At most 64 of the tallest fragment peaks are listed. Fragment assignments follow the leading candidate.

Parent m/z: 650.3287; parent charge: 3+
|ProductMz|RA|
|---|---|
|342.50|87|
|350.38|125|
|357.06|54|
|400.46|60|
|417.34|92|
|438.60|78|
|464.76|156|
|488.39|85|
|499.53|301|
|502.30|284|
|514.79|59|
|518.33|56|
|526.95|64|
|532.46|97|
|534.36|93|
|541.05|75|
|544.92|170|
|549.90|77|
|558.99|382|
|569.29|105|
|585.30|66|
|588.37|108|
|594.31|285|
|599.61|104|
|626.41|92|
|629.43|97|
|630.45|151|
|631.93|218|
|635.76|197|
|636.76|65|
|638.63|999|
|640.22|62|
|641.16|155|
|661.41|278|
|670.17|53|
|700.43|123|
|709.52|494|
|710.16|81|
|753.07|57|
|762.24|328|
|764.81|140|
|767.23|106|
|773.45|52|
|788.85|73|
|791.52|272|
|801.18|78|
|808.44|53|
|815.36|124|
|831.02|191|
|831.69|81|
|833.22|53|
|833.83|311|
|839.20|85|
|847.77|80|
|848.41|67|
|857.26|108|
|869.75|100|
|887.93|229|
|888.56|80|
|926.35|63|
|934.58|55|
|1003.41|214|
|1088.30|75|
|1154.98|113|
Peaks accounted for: 417.34 = y3+ +QNR, 532.46 = y4+ +N(+0.98), 762.24 = y6+ +TE, 857.26 = y16++, 350.38 = b3+ +VHL, 1003.41 = b10+, 502.30 = b10++, 558.99 = b11++ +L, 594.31 = b12++ +A, 709.52 = b14++ +TE, 767.23 = b15++ +N(+0.98), 831.02 = b16++ +Q, 887.93 = b17++ +N, 815.36 = y7-H2O+, 773.45 = b7-NH3+, 549.90 = b11-H2O++, 700.43 = b14-H2O++, 661.41 = y5+ or b6+
Top candidate: VHLPVDQ(+0.98)GGVLATEN(+0.98)QNR
Confidence in the match: weak
Not ruled out: VHLPVDQ(+0.98)GGVLATENQ(+0.98)NR, very weak; VHLPVDQ(+0.98)GGVLATENQN(+0.98)R, very weak
Positional isomers that this scan does not fully resolve.
From protein: chitin deacetylase (M408DRAFT_16846, A0A0C3B5V2)
Organism: Serendipita vermifera

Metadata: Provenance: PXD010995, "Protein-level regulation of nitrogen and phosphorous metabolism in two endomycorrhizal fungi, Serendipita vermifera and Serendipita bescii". Taxon: Serendipita vermifera MAFF 305830. The sample: method: 2D LC-MS/MS, LTQ Orbitrap. Proteins were proteolysed with trypsin. Fragment m/z values are accurate only to about 0.5.